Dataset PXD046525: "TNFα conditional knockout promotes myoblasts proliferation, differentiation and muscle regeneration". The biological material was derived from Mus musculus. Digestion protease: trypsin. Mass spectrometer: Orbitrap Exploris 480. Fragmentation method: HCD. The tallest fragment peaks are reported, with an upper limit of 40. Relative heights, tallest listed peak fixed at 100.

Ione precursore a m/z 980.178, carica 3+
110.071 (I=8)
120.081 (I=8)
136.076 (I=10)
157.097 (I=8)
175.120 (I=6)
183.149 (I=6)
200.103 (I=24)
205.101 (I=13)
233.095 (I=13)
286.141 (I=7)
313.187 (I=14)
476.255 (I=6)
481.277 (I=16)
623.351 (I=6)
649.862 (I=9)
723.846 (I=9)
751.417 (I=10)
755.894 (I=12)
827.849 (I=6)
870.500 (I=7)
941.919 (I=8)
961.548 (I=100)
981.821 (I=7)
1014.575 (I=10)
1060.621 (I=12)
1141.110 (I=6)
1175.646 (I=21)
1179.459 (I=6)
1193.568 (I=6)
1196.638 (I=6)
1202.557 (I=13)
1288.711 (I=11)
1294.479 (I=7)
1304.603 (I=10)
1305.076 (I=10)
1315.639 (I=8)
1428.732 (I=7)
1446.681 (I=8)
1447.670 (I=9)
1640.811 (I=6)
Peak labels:
b11	1202.557
y13++	755.894
y23++	1288.711
y9	1014.575
y11++	649.862
imm. H	110.071
imm. F	120.081
b12	1315.639
b13	1428.732
b15	1640.811
y1	175.120
y21++	1196.638
Matches:
- C[+57.0215]MAALISSRPDLLPDFHC[+57.0215]TLAPALIR [90%]
Modifications: carbamidomethylation on C1 and carbamidomethylation on C18 | Formula: C129H212N36O36S3 | Intensity explained: 22% | Bonds covered: 8 of 25 | Species: Mus musculus | Measured neutral mass: 2937.512 Da